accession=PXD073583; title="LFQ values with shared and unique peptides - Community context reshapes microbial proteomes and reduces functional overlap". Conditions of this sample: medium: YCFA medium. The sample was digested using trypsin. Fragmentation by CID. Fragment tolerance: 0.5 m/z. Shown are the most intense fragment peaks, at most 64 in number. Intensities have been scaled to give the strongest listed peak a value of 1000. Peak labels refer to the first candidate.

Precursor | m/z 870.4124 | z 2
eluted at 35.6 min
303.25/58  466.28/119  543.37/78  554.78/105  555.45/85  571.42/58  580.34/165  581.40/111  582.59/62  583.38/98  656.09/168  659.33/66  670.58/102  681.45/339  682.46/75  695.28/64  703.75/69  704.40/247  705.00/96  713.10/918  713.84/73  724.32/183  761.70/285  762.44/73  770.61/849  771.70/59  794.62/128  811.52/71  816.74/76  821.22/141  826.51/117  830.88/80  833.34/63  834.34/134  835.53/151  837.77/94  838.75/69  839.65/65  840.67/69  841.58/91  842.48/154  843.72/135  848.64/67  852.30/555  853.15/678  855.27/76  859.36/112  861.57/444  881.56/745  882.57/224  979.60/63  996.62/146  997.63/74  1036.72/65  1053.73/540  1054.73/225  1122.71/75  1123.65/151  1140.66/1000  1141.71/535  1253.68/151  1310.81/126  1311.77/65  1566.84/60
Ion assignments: 1140.66 is y10+ | 713.10 is y13++ | 770.61 is y14++ | 881.56 is y7+ | 1053.73 is y9+ | 1141.71 is y10+ 13C | 861.57 is parent-H2O++ | 681.45 is y5+ | 1054.73 is y9+ 13C | 882.57 is y7+ 13C | 656.09 is y12++ | 580.34 is y4+ | 842.48 is b9-NH3+ | 1123.65 is y10-NH3+ | 1253.68 is y11+ | 996.62 is y8+ | 794.62 is y6+ | 1310.81 is y12+ | 466.28 is y3+ | 859.36 is b9+ | 583.38 is b6-NH3+ | 682.46 is y5+ 13C | 1122.71 is y10-H2O+ | 997.63 is y8+ 13C | 659.33 is a7+ | 1311.77 is y12+ 13C | 1036.72 is y9-NH3+ | 979.60 is y8-NH3+ | 303.25 is y2+
Ranked matches:
#1 AEDNGLSGDSLTNYKR [firm]
Precursor error: -1.1 ppm; Intensity explained: 63%; Bonds covered: 13 of 15; Species: Butyrivibrio fibrisolvens; Precursor neutral mass: 1738.810 Da; Residues the ladder does not order: A1-E2, K15-R16